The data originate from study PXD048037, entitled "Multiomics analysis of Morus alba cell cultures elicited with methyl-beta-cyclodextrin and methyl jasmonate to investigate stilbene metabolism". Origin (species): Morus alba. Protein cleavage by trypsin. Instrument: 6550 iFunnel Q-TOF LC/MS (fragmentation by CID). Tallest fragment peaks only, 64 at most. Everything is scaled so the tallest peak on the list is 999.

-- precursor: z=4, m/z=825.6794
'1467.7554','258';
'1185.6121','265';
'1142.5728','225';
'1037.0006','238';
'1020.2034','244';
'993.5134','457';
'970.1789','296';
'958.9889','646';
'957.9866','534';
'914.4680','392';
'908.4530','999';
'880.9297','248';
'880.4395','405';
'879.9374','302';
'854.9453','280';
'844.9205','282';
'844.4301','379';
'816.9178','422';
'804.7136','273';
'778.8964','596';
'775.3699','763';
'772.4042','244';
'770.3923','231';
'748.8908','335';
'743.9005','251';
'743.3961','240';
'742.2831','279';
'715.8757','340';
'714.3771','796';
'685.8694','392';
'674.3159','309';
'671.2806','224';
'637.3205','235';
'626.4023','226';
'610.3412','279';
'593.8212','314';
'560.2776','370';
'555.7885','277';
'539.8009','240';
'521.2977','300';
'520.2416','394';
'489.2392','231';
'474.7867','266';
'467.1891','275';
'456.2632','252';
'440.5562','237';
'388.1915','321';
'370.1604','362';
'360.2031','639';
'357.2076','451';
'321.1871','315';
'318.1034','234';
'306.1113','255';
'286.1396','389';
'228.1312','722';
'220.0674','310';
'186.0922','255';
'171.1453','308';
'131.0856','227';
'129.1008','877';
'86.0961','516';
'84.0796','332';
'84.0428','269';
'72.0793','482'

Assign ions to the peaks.
72.08 is immonium V, 84.04 is immonium E-H2O, 84.08 is immonium K-NH3, 86.10 is immonium L/I, 286.14 is internal GID, 357.21 is b(3), 360.20 is y(3), 388.19 is y(7) 2+, 456.26 is b(9) 2+, 489.24 is y(4), 560.28 is y(5), 674.32 is y(6), 685.87 is y(13) 2+, 714.38 is y(14) 2+, 770.39 is y(15)-NH3 2+, 775.37 is y(7), 778.90 is y(15) 2+, 844.43 is y(16) 2+, 879.94 is y(17) 2+, 880.44 is y(17) 2+ isotope, 908.45 is y(18) 2+, 957.99 is y(19) 2+, 993.51 is y(20) 2+, 1185.61 is y(11), 1467.76 is b(15)-NH3

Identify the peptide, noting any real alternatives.
EKVVGIDLGTTNSAVGAMEGGKPTIVTNAEGQR 99%